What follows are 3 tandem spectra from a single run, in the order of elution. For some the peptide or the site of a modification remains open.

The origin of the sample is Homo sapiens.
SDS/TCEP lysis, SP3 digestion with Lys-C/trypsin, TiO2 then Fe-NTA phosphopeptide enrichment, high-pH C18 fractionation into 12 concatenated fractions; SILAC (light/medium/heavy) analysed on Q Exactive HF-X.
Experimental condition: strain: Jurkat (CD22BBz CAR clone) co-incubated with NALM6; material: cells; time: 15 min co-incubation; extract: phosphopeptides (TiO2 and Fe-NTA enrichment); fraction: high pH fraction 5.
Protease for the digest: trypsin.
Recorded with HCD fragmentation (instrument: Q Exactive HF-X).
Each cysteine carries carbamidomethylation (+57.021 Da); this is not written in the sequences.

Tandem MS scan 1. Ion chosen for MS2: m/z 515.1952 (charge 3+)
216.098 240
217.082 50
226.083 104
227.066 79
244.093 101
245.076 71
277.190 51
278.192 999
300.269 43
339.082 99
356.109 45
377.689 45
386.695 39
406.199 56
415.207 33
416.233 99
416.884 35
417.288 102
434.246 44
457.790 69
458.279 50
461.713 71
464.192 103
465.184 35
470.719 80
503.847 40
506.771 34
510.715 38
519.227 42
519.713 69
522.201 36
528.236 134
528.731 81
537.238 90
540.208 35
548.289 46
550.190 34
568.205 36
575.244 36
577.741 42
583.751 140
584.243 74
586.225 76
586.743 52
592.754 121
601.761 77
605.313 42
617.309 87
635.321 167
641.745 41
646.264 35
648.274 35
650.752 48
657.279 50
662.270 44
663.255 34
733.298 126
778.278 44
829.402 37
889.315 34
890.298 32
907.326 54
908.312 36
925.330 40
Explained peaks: none made
Proposed peptides: unknown

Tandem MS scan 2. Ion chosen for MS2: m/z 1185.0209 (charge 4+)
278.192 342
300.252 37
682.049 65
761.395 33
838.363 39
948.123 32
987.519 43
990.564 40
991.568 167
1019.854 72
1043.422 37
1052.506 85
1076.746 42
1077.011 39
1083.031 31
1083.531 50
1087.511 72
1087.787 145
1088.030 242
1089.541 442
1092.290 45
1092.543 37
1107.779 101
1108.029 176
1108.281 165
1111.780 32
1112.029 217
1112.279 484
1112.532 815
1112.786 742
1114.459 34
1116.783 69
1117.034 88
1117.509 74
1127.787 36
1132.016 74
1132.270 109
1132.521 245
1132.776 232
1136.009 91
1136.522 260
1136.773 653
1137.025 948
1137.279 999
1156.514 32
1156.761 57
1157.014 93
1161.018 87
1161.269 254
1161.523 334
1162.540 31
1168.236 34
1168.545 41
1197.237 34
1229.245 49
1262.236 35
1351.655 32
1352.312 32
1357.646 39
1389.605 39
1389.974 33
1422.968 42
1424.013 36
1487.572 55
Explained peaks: none made
Proposed peptides: no peptide assigned

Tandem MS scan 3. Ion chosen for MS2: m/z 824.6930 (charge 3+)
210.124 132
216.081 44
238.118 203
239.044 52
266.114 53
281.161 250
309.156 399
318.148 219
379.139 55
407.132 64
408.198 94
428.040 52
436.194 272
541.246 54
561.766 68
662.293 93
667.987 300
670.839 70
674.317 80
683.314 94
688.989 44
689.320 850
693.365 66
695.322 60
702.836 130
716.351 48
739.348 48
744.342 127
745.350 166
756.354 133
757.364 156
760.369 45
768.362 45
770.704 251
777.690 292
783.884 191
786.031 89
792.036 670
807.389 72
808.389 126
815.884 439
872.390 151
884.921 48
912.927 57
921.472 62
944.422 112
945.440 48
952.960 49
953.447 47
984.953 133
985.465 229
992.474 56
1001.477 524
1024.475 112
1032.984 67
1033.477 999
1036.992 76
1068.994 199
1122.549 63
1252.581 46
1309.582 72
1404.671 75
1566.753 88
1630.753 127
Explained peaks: none made
Proposed peptides: no reliable match